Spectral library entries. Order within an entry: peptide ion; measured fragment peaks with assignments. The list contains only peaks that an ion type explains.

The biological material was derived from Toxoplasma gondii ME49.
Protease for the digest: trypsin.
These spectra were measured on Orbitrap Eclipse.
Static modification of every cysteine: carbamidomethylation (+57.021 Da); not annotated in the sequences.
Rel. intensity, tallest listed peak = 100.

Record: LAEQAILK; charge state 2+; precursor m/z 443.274
84.044	8	E-H2O immonium
84.080	18	K-NH3 immonium
86.096	100	L/I immonium
101.071	7	Q immonium
102.055	10	E immonium
129.102	22	y1-H2O
130.086	5	y1-NH3
147.112	8	y1
157.133	28	a2
185.128	17	b2
260.197	10	y2
311.135	9	internal AEQ-H2O
313.187	6	internal QAI
329.146	15	internal AEQ
373.283	5	y3
400.183	14	internal AEQA
513.268	10	b5
572.377	6	y5
683.410	5	y6-H2O
701.418	19	y6
772.453	34	y7
P(correct): 99%

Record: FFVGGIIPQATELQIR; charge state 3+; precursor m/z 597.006
120.081	78	F immonium
175.119	17	y1
198.124	11	internal PQ-CO
214.119	7	internal VGG
226.119	46	internal PQ
228.135	23	internal GGI
231.098	5	internal TE
242.151	8	internal LQ
267.150	63	a2
288.204	7	y2
295.145	42	b2
297.156	19	internal PQA
327.204	18	internal VGGI
341.219	12	internal GGII
361.187	6	internal FVGG
416.263	12	y3
470.765	6	y8-H2O^2
480.262	7	a5
508.257	11	b5
519.293	14	y9-H2O^2
519.788	24	y9-NH3^2
528.298	51	y9^2
529.347	32	y4
576.321	10	y10-NH3^2
593.346	27	a6
621.341	25	b6
658.390	31	y5
706.429	7	a7
734.421	12	b7
759.438	63	y6
812.464	7	y7-H2O
830.475	100	y7
940.521	6	y8-H2O
958.532	33	y8
1037.577	17	y9-H2O
1055.587	91	y9
P(correct): 99%

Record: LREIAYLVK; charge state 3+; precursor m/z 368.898
84.044	13	E-H2O immonium
84.081	29	K-NH3 immonium
86.096	83	L/I immonium
102.055	5	E immonium
129.102	35	y1-H2O
130.086	31	y1-NH3
136.076	100	Y immonium
147.113	56	y1
185.165	16	internal LV-CO
207.113	12	internal AY-CO
213.160	5	internal LV
228.171	5	y2-H2O
235.108	17	internal AY
246.182	39	y2
249.160	30	internal YL-CO
253.166	29	b2-NH3
270.193	16	b2
277.155	21	internal YL
348.192	8	internal IAY
359.266	20	y3
371.241	45	a3
382.210	6	b3-NH3
399.236	53	b3
484.325	27	a4
512.321	38	b4
522.328	17	y4
555.362	24	a5
583.357	27	b5
593.365	6	y5
718.423	7	a6
746.418	7	b6
P(correct): 99%

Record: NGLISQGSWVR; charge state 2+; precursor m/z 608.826
86.096	23	L/I immonium
144.076	5	a2
159.091	4	W immonium
172.071	24	b2
175.119	9	y1
201.123	6	internal IS
257.160	9	a3
267.145	3	b3-H2O
268.130	7	b3-NH3
285.155	58	b3
604.319	21	y5
732.378	14	y6
801.405	4	y7-H2O
802.386	4	y7-NH3
819.409	100	y7
914.486	4	y8-H2O
932.493	75	y8
1045.577	5	y9
P(correct): 99%

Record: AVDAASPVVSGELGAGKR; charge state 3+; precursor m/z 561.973
143.118	75	a2
159.077	12	internal AS
169.134	17	internal PV-CO
171.112	23	b2
175.120	20	y1
186.123	16	internal GK
187.071	25	internal DA
197.128	21	internal PV
258.108	19	internal DAA
284.162	15	internal SPV
286.141	20	b3
345.141	14	internal DAAS
487.278	16	y10^2
488.292	10	y5
585.337	64	y12^2
601.377	12	y6
628.853	40	y13^2
757.408	16	y16^2
787.444	31	y8
874.475	100	y9
973.545	63	y10
1072.603	14	y11
1169.666	63	y12
P(correct): 99%

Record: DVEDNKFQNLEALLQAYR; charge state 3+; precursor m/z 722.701
120.081	18	F immonium
136.076	12	Y immonium
175.119	21	y1
187.108	100	a2
215.103	30	b2
338.184	9	y2
344.148	6	b3
409.222	20	y3
519.275	6	y4-H2O
520.259	7	y4-NH3
537.282	35	y4
602.291	6	b10^2
650.367	54	y5
684.294	6	b6-NH3
763.453	29	y6
834.490	54	y7
835.494	56	y7 iso1
848.395	8	b7
849.404	8	b7 iso1
945.507	8	y8-H2O
963.535	49	y8
964.538	51	y8 iso1
968.003	6	y16-NH3^2
968.502	12	y16-NH3^2 iso1
976.449	9	b8
1076.609	7	y9
1090.494	12	b9
1318.705	6	y11
P(correct): 99%